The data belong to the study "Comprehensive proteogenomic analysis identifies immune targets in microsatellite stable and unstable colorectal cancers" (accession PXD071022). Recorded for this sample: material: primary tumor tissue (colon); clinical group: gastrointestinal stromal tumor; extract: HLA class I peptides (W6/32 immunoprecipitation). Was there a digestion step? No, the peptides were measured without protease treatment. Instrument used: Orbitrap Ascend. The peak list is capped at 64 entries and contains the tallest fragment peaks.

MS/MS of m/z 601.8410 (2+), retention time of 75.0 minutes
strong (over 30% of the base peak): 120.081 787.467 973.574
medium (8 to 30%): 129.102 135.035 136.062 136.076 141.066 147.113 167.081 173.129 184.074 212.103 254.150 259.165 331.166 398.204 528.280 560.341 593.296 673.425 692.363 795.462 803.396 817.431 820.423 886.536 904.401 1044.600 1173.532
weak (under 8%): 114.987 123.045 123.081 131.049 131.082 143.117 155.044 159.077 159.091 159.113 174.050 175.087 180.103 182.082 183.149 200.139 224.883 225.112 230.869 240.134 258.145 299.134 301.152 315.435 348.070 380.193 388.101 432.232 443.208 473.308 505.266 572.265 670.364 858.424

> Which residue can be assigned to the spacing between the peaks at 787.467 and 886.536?
That is a gap of 99.069, so it matches valine (V) (residue mass 99.068).

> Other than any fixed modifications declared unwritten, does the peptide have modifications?
Negative.

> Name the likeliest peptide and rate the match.
* GTASVNLSNVLK | 0.99

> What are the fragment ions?
787.467 -> y7 | 973.574 -> y9 | 886.536 -> y8 | 560.341 -> y5 | 1044.600 -> y10 | 673.425 -> y6 | 129.102 -> y1-H2O | 212.103 -> b3-H2O | 147.113 -> y1 | 141.066 -> b2-H2O | 398.204 -> b5-H2O | 301.152 -> internal-SVN | 159.077 -> b2 | 299.134 -> b4-H2O | 240.134 -> internal-ASV-H2O | 473.308 -> y4 | 131.082 -> a2 | 258.145 -> internal-ASV

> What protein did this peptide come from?
NEDD4-like E3 ubiquitin-protein ligase WWP2 (WWP2, O00308), residues 97 to 108.

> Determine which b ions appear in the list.
b2.